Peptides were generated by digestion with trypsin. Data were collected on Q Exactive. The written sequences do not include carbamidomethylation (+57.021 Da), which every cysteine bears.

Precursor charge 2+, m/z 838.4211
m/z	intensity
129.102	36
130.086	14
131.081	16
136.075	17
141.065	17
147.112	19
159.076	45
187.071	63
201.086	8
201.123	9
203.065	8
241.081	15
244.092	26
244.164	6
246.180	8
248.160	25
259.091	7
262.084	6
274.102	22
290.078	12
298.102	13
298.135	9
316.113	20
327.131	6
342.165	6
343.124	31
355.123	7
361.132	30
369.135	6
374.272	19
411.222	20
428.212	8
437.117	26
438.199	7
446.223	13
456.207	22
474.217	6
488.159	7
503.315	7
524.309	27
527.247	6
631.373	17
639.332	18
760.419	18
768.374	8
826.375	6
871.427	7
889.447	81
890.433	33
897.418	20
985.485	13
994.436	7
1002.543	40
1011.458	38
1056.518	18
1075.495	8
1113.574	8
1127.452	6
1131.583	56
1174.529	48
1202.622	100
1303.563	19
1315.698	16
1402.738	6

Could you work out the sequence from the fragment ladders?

For precursor m/z 838.4211 and charge 2+: neutral mass 1674.828 Da.

y ions in order from the C-terminus, measured from water plus a proton (19.018):
y1 147.112: +128.094 = K
y2 246.180: +99.068 = V
y3 374.272: +128.092 = K
y4 503.315: +129.043 = E
y5 631.373: +128.058 = Q
y6 760.419: +129.046 = E
y8 1002.543: +242.124 = a gap that could be E + L/I, or K + N
y9 1131.583: +129.040 = E
y10 1202.622: +71.039 = A
y11 1315.698: +113.076 = L/I
y12 1402.738: +87.040 = S
Going from the last y ion to the whole peptide (MH+): 273.10 = a gap that could be C(+57.02) + L/I, or S + W

b-ion ladder, read starting at the N-terminus, from a single proton (1.007):
b2 159.076: +158.069 = a gap that could be A + S, or G + T
b3 274.102: +115.026 = D
b4 361.132: +87.030 = S
b5 474.217: +113.085 = L/I

These singly charged ions give only part of the sequence: [158.069]DSLAE[242.124]EQEKVK. Any L could be I.

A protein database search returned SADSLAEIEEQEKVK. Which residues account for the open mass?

158.069 = SA (calculated 158.069)
242.124 = IE (calculated 242.127)
The peptide's calculated mass is 1674.831 Da.

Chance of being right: 99%
Fragment assignments:
y1-H2O	129.102
y1-NH3	130.086
a2	131.081
b2-H2O	141.065
y1	147.112
b2	159.076
int(AD)	187.071
int(AE)	201.086
int(SL)	201.123
int(DS)	203.065
int(EE-H2O)	241.081
y2	246.180
int(EE)	259.091
b3	274.102
b4-H2O	343.124
b4	361.132
y3	374.272
a5	446.223
b5-H2O	456.207
b5	474.217
y4	503.315
b6-H2O	527.247
y5	631.373
y6	760.419
y8	1002.543
y9-H2O	1113.574
y9	1131.583
y10	1202.622
y11	1315.698
y12	1402.738